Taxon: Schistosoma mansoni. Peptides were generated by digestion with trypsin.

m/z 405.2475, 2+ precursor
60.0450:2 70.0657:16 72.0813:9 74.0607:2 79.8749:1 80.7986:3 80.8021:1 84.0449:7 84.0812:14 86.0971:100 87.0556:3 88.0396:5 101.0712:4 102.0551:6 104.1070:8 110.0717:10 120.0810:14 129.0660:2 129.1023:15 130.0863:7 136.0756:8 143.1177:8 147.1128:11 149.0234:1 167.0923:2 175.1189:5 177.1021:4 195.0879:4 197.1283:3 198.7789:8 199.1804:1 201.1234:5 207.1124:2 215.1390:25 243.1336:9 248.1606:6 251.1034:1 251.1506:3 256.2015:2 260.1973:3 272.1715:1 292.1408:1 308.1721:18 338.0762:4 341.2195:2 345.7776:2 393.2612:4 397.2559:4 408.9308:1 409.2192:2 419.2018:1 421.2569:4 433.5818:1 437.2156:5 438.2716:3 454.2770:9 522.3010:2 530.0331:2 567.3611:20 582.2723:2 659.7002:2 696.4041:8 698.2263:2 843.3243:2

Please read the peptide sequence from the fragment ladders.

The precursor has m/z 405.2475 and charge 2+, which gives a neutral mass of 808.480 Da.

Beginning at water plus a proton (19.018), read the y ions from the C-terminus:
y1 147.1128: +128.0950 = K
y2 260.1973: +113.0845 = L/I
y3 397.2559: +137.0586 = H
y4 454.2770: +57.0211 = G
y5 567.3611: +113.0841 = L/I
y6 696.4041: +129.0430 = E
From the last y ion to the intact peptide (MH+): 113.08 = L/I

The assignment is LELGHIK, and calculation gives its mass as 808.481 Da. The masses do not tell L from I, so that choice is not read from the ladders.

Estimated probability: 99%
Identified fragments:
84.0449 → imm(E-18)
84.0812 → imm(K-17)
86.0971 → imm(L/I)
102.0551 → imm(E)
110.0717 → imm(H)
129.1023 → y(1)-18
130.0863 → y(1)-17
147.1128 → y(1)
167.0923 → internal GH-28
195.0879 → internal GH
215.1390 → a(2)
243.1336 → b(2)
251.1506 → internal HI
260.1973 → y(2)
308.1721 → internal LGH
397.2559 → y(3)
421.2569 → internal LGHI
437.2156 → internal ELGH
454.2770 → y(4)
567.3611 → y(5)
696.4041 → y(6)